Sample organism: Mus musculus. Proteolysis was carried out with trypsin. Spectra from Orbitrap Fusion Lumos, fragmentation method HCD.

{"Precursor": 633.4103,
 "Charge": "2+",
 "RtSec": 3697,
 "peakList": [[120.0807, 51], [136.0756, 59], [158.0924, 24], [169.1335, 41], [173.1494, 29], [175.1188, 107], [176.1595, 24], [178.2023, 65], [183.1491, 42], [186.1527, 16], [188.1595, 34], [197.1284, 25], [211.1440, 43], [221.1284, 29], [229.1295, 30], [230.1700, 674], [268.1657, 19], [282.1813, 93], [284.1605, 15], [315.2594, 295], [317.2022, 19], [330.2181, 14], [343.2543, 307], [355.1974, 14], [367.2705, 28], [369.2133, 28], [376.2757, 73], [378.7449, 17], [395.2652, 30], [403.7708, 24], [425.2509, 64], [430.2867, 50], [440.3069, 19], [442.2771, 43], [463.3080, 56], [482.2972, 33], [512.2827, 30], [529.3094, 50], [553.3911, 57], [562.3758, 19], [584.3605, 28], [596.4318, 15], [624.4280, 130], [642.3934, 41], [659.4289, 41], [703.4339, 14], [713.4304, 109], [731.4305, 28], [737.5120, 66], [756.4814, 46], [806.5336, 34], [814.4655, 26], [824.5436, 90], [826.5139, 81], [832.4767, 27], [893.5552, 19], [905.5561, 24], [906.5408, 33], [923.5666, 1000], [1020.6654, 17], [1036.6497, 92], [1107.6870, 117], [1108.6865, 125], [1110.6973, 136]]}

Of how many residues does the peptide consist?
Residues: 10.

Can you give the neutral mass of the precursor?
A neutral mass of 1264.806 Da follows from (m/z − 1.00728) × 2.

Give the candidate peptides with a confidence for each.
(tmt)-LPLAISPVAR
ID confidence: 99%

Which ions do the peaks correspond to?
[(175.1188, "y1"), (442.2771, "y4"), (529.3094, "y5"), (642.3934, "y6"), (713.4304, "y7"), (826.5139, "y8"), (923.5666, "y9"), (343.2543, "b1"), (440.3069, "b2"), (553.3911, "b3"), (624.4280, "b4"), (737.5120, "b5"), (824.5436, "b6"), (1020.6654, "b8"), (158.0924, "y1-NH3"), (229.1295, "y2-NH3"), (425.2509, "y4-NH3"), (512.2827, "y5-NH3"), (905.5561, "y9-H2O"), (906.5408, "y9-NH3"), (806.5336, "b6-H2O"), (315.2594, "a1"), (596.4318, "a4"), (169.1335, "PV-CO internal"), (183.1491, "PL-CO internal"), (197.1284, "PV internal"), (211.1440, "PL internal"), (268.1657, "PVA internal"), (282.1813, "PLA internal"), (284.1605, "SPV internal"), (355.1974, "SPVA internal"), (369.2133, "AISP internal"), (395.2652, "PLAI internal"), (482.2972, "PLAIS internal"), (230.1700, "tag ion")]

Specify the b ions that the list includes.
b1, b2, b3, b4, b5, b6 and b8.

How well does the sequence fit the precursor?
The theoretical value, m/z 633.4108, yields a relative error of -0.8 ppm.